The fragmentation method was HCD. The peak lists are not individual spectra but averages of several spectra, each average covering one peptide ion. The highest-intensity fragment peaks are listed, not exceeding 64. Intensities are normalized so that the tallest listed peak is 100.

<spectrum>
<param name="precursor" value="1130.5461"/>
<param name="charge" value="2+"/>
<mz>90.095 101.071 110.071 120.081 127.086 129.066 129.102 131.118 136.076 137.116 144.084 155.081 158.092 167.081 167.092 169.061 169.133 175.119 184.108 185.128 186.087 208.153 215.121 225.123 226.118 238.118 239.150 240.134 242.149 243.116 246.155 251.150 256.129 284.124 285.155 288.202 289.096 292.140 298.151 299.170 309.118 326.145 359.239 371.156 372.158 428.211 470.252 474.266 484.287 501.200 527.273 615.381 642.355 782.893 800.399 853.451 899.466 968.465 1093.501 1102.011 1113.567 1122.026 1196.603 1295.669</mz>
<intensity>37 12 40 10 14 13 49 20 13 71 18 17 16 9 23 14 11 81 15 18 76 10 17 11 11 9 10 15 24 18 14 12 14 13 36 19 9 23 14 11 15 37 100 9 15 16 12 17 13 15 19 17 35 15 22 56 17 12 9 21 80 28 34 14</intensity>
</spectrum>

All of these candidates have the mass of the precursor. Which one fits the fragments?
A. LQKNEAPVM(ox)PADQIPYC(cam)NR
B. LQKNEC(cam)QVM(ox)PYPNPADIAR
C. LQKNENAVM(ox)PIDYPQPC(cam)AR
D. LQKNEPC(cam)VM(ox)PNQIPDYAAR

B, namely LQKNEC(cam)QVM(ox)PYPNPADIAR.

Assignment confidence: 99%
Fragment annotation:
| m/z | ion |
|---|---|
| 101.071 | immonium Q |
| 136.076 | immonium Y |
| 158.092 | y1-NH3 |
| 175.119 | y1 |
| 225.123 | b2-NH3 |
| 242.149 | b2 |
| 246.155 | y2 |
| 284.124 | internal PAD |
| 359.239 | y3 |
| 474.266 | y4 |
| 484.287 | b4 |
| 642.355 | y6 |
| 853.451 | y8 |
| 1113.567 | y10 |
| 1122.026 | precursor-NH3++ |
| 1196.603 | y11-CH4SO |
| 1295.669 | y12-CH4SO |